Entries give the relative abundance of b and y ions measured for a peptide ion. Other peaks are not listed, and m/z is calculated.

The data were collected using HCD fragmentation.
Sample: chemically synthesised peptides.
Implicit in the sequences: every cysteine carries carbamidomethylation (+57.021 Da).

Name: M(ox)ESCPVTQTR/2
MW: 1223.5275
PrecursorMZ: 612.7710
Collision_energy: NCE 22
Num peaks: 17
175.1190 4 y1
276.1666 14 y2
277.0853 47 b2
351.2007 5 y6^2+
364.1173 21 b3
404.2252 13 y3
431.2160 3 y7^2+
474.7320 4 y8^2+
505.2729 37 y4
524.1479 34 b4
701.3940 100 y6
720.2691 18 b6
821.3168 5 b7
861.4247 37 y7
948.4567 56 y8
1050.4231 2 b9
1077.4994 4 y9

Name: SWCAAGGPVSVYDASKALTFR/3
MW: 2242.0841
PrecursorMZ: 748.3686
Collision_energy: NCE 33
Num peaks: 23
175.1190 25 y1
274.1186 88 b2
423.2350 18 y3
434.1493 28 b3
505.1864 8 b4
536.3191 8 y4
586.3090 23 y10^2+
607.3562 16 y5
679.3591 43 y12^2+
735.4512 7 y6
777.4197 33 y14^2+
805.9305 24 y15^2+
822.4832 23 y7
834.4412 59 y16^2+
869.9598 36 y17^2+
893.5203 39 y8
905.4783 37 y18^2+
985.4937 29 y19^2+
1008.5472 41 y9
1171.6106 100 y10
1270.6790 34 y11
1357.7111 61 y12
1553.8323 11 y14

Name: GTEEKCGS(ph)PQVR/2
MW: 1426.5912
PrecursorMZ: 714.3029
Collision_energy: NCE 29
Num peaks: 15
159.0764 8 b2
175.1190 23 y1
274.1874 10 y2
288.1190 7 b3
417.1616 18 b4
499.2987 100 y4
506.2257 18 y8^2+
545.2566 5 b5
570.7470 15 y9^2+
635.2683 8 y10^2+
705.2872 77 b6
723.3185 17 y6
883.3492 34 y7
1011.4442 15 y8
1253.4868 5 b11

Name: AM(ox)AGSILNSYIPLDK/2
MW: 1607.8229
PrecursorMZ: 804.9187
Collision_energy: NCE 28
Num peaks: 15
147.1128 6 y1
219.0798 20 b2
262.1397 6 y2
290.1169 12 b3
347.1384 3 b4
434.1704 3 b5
472.2766 100 y4
547.2545 3 b6
585.3607 12 y5
835.4560 4 y7
949.4989 21 y8
1062.5830 26 y9
1262.6991 4 y11
1319.7206 13 y12
1390.7577 15 y13

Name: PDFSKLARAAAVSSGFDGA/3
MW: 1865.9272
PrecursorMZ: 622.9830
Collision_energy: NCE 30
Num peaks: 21
147.0764 80 y2
213.0870 26 b2
262.1034 27 y3
360.1554 12 b3
447.1874 7 b4
529.2931 18 b10^2+
564.8116 39 b11^2+
575.2824 5 b5
614.3458 50 b12^2+
657.8619 23 b13^2+
688.3665 7 b6
701.3779 13 b14^2+
729.8886 100 b15^2+
754.3968 7 y16^2+
759.4036 5 b7
803.4229 31 b16^2+
860.9363 47 b17^2+
889.4470 13 b18^2+
1057.5789 5 b10
1128.6160 9 b11
1227.6844 10 b12

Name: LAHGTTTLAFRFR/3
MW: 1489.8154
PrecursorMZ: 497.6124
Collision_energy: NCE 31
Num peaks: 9
175.1190 5 y1
185.1284 3 b2
322.1874 10 y2
506.2903 4 y8^2+
556.8142 12 y9^2+
585.3250 100 y10^2+
653.8544 26 y11^2+
689.3729 10 y12^2+
696.3940 1 y5

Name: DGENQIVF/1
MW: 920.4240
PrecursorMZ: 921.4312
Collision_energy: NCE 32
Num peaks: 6
173.0557 10 b2
302.0983 43 b3
416.1412 49 b4
544.1998 100 b5
657.2839 29 b6
756.3522 6 b7

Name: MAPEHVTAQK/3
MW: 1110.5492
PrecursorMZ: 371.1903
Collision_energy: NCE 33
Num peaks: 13
147.1128 77 y1
203.0849 35 b2
275.1714 31 y2
342.1954 64 y6^2+
346.2085 43 y3
406.7167 9 y7^2+
447.2562 100 y4
455.2431 47 y8^2+
490.7616 9 y9^2+
546.3246 60 y5
683.3835 65 y6
812.4261 33 y7
909.4789 5 y8

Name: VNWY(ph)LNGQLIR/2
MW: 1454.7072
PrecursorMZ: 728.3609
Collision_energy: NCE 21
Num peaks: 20
175.1190 21 y1
214.1186 17 b2
288.2030 8 y2
400.1979 9 b3
401.2871 13 y3
529.3456 4 y4
586.3671 18 y5
621.8052 100 y9^2+
643.2276 15 b4
678.8267 24 y10^2+
700.4100 21 y6
756.3116 12 b5
813.4941 24 y7
870.3546 8 b6
927.3760 2 b7
1055.4346 5 b8
1056.5238 26 y8
1168.5187 4 b9
1242.6030 20 y9
1281.6028 8 b10

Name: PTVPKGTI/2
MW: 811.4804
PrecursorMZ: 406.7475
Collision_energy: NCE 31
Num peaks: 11
132.1019 9 y1
199.1077 26 b2
233.1496 4 y2
298.1761 3 b3
341.2001 3 b7^2+
418.2660 11 y4
515.3188 100 y5
580.3453 1 b6
614.3872 23 y6
681.3930 2 b7
715.4349 11 y7

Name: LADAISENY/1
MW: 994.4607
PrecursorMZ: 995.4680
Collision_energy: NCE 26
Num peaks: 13
185.1284 4 b2
296.1241 18 y2
300.1554 27 b3
371.1925 100 b4
425.1667 3 y3
484.2766 54 b5
512.1987 19 y4
571.3086 14 b6
625.2828 11 y5
696.3199 3 y6
700.3512 18 b7
811.3469 2 y7
814.3941 13 b8